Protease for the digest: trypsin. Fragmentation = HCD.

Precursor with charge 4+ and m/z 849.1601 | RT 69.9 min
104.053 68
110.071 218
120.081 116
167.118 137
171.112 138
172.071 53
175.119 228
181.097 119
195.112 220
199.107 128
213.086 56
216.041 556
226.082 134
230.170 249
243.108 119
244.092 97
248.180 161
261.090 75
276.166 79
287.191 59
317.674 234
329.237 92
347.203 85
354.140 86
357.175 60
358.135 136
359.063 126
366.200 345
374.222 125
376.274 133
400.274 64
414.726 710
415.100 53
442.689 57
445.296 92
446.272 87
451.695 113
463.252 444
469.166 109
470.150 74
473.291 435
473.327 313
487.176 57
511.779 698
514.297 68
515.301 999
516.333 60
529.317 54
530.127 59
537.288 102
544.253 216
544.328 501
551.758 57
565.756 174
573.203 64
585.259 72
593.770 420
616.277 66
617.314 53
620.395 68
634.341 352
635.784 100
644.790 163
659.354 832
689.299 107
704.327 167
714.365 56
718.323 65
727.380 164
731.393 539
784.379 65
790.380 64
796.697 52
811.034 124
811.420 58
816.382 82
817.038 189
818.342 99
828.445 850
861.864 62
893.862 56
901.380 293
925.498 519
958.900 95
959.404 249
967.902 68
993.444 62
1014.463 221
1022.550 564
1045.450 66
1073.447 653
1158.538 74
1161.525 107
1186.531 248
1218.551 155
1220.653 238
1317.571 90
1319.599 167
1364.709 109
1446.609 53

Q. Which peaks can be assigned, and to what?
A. y1 +R = 175.119; y4 +PHQ = 537.288; y5 +P = 634.341; y5^2+ = 317.674; y6 +P = 731.393; y6^2+ = 366.200; y7 +P = 828.445; y7^2+ = 414.726; y8 +P = 925.498; y8^2+ = 463.252; y9 +P = 1022.550; y9^2+ = 511.779; y11 +PT = 1220.653; y13 +GS = 1364.709; b1 +[TMT6plex]-G = 287.191; b2 +S = 374.222; b3 +V = 473.291; b4 +A = 544.328; b5 +D = 659.354; b7 +Y[Phospho]G = 959.404; b8 +N = 1073.447; b9 +L = 1186.531; b10 +M = 1317.571; b11 +E = 1446.609; y5-NH3 = 617.314; y6-NH3 = 714.365; y7-NH3 = 811.420; a3 = 445.296; a4 = 516.333; a8 = 1045.450; a9 = 1158.538; internal PP-CO = 167.118; internal VA = 171.112; internal GN = 172.071; internal PT-H2O = 181.097; internal PP = 195.112; internal PT = 199.107; internal EN-H2O = 226.082; internal NQ = 243.108; internal EN = 244.092; internal ME = 261.090; internal QDL = 357.175; internal NQD = 358.135; internal DY[Phospho] = 359.063; internal Y[Phospho]GN = 415.100; internal ENQD = 487.176; internal DY[Phospho]GN = 530.127; Imm-M = 104.053; Imm-H = 110.071; Imm-Y(ph) = 216.041; intact tag = 230.170

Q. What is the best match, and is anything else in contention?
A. {"[TMT6plex]-GSVADY[Phospho]GNLMENQDLLGSPTPPPPPPHQR": "secure, 99%"}